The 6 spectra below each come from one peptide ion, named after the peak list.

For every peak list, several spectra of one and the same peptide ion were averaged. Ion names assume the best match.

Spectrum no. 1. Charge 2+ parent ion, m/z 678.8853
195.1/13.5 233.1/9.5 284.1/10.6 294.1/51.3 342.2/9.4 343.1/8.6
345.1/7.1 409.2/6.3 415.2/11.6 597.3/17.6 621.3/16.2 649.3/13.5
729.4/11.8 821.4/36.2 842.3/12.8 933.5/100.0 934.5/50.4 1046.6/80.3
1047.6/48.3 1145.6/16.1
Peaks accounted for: 621.3 [y5], 933.5 [y9], 1046.6 [y10 +I], 1145.6 [y11 +V], 195.1 [b2-NH3], 294.1 [b3-NH3], 934.5 [y9 iso1], 1047.6 [y10 iso1]
Top hit: NPVIIAGAGLFER
Confidence in the match: fairly high, 90%
Monoisotopic mass: 1355.7561 Da

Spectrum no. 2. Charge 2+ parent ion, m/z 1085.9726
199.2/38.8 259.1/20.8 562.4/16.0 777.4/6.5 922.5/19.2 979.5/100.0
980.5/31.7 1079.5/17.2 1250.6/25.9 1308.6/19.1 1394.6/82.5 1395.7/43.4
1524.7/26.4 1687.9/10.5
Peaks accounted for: 562.4 [y4], 922.5 [y7 +EAC(+57.02)], 979.5 [y8 +G], 1250.6 [y11 +GDV], 1394.6 [y13 +SG], 777.4 [b6], 199.2 [a2], 980.5 [y8 iso1], 1395.7 [y13 iso1]
Top hit: LLEEYESGGDVGEAC(+57.02)NC(+57.02)IR
Confidence in the match: fairly high, 90%
Monoisotopic mass: 2169.9307 Da

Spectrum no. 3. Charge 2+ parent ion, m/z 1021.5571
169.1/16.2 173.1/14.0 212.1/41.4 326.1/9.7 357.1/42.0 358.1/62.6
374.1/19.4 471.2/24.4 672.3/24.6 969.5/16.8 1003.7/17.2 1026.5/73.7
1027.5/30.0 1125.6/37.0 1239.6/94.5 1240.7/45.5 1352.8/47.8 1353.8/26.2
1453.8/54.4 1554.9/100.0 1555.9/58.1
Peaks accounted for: 1026.5 [y8], 1125.6 [y9 +V], 1239.6 [y10 +N], 1352.8 [y11 +L], 1453.8 [y12 +T], 1554.9 [y13 +T], 212.1 [b2 +NP], 357.1 [b3-H2O], 358.1 [b3-NH3], 471.2 [b4-NH3], 672.3 [b6-H2O], 1027.5 [y8 iso1], 1240.7 [y10 iso1], 1353.8 [y11 iso1], 1555.9 [y13 iso1]
Top hit: NPYITTLNVFQAYTLKR
Confidence in the match: fairly high, 90%
Monoisotopic mass: 2041.0997 Da | From protein: Phosphoenolpyruvate carboxylase 1 (PEP1, P04711)

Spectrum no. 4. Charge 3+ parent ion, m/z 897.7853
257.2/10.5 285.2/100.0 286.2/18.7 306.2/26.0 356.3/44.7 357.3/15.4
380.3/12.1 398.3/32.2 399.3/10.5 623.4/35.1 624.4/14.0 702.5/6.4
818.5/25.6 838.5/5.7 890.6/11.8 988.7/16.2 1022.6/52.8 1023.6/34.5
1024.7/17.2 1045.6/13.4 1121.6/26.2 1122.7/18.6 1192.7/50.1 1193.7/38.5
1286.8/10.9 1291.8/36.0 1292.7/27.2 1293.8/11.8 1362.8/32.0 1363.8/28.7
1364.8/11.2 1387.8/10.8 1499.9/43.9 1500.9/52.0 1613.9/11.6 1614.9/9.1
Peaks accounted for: 623.4 [y5], 1022.6 [y9], 1121.6 [y10 +V], 1291.8 [y12 +VA], 1362.8 [y13 +A], 285.2 [b3 +NVA], 356.3 [b4 +A], 257.2 [a3], 1192.7 [y11 or b11], 1499.9 [y14 or b14], 357.3 [b4 iso1], 624.4 [y5 iso1], 1023.6 [y9 iso1], 1122.7 [y10 iso1], 1292.7 [y12 iso1], 1363.8 [y13 iso1]
Top hit: NVAAYYPATQIHAVAVGNEVFEEAK
Confidence in the match: fairly high, 90%
Monoisotopic mass: 2690.3340 Da

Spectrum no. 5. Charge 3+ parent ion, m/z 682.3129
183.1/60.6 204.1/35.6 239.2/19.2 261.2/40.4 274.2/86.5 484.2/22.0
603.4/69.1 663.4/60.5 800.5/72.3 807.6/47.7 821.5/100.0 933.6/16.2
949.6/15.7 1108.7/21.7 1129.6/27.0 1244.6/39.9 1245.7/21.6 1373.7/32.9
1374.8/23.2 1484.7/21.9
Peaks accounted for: 261.2 [y2 +NK], 663.4 [y6], 800.5 [y7 +H], 1129.6 [y10 +ESL], 1244.6 [y11 +D], 1373.7 [y12 +E], 274.2 [b2 +LC(+57.02)], 1484.7 [y13-NH3], 1245.7 [y11 iso1], 1374.8 [y12 iso1]
Top hit: LC(+57.02)AAQQEDESLHTTEANK
Confidence in the match: fairly high, 90%
Monoisotopic mass: 2043.9167 Da

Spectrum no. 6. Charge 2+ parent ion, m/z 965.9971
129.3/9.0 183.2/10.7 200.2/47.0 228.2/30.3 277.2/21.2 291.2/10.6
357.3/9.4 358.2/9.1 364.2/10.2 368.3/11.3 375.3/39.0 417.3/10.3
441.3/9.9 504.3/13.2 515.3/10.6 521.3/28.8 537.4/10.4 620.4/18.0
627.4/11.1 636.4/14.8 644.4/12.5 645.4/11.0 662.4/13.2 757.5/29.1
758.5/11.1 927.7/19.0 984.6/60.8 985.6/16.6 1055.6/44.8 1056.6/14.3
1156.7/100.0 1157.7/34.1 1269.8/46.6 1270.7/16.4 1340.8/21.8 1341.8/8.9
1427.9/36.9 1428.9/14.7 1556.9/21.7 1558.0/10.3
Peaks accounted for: 291.2 [y3 +GSK], 521.3 [y5 +TE], 620.4 [y6 +V], 927.7 [y9 +GLH], 984.6 [y10 +G], 1055.6 [y11 +A], 1156.7 [y12 +T], 1269.8 [y13 +I], 1340.8 [y14 +A], 1427.9 [y15 +S], 1556.9 [y16 +E], 228.2 [b2 +NL], 375.3 [b3 +F], 504.3 [b4 +E], 662.4 [b6 +SA], 357.3 [b3-H2O], 644.4 [b6-H2O], 200.2 [a2], 757.5 [y7 or b7-H2O], 985.6 [y10 iso1], 1056.6 [y11 iso1], 1157.7 [y12 iso1], 1270.7 [y13 iso1], 1341.8 [y14 iso1], 1428.9 [y15 iso1], 1558.0 [y16 iso1]
Top hit: NLFESAITAGGLHVTEGSK
Confidence in the match: high, 99%
Monoisotopic mass: 1929.9796 Da

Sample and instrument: Sample origin: Zea mays. Fragmentation was done with HCD. Fragments were measured at unit resolution, so match them within 0.5 m/z.